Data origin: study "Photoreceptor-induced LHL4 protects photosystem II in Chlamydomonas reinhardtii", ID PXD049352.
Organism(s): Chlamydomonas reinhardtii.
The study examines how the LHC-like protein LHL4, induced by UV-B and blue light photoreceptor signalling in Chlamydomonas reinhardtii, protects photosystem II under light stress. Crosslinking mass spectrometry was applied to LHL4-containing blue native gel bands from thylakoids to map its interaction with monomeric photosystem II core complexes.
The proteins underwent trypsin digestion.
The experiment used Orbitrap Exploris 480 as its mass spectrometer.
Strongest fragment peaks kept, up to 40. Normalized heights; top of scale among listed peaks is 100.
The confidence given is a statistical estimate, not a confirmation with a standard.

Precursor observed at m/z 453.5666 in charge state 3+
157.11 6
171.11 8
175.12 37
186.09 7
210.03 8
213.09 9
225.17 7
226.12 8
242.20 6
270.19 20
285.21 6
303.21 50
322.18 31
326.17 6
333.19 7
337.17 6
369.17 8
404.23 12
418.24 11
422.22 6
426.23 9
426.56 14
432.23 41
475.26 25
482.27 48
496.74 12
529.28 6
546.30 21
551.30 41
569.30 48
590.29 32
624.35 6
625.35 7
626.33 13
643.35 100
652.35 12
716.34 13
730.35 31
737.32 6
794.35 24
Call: RIPDSM(+15.99)PQDKR, 0.99
Modified residues: oxidation on M6; Calculated monoisotopic mass: 1357.6772 Da; Precursor mass error: +0.5 ppm; Matched intensity: 70%; Bonds covered: 8 of 10; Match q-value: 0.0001; Residues the ladder does not order: R1-I2, P3-D4
Matched peaks: y5 (643.35), y2 (303.21), b4 (482.27), b5 (569.30), precursor-CH4SO³⁺ (432.23), b5-H2O (551.30), y1 (175.12), y5²⁺ (322.18), y4 (546.30), b2 (270.19), b6 (716.34), y5-NH3 (626.33), b6-CH4SO (652.35), y3 (418.24), int PD (213.09), int PQ (226.12), y5-H2O (625.35), int IPD (326.17), a2 (242.20), y4-NH3 (529.28), y1-H2O (157.11)
Probably co-isolated: IGM(+15.99)DAATGR, charge 2, m/z 454.22; its peaks: b2 (171.11), y3 (333.19), y4 (404.23), y5 (475.26), y6 (590.29), y7 (737.32), y8 (794.35)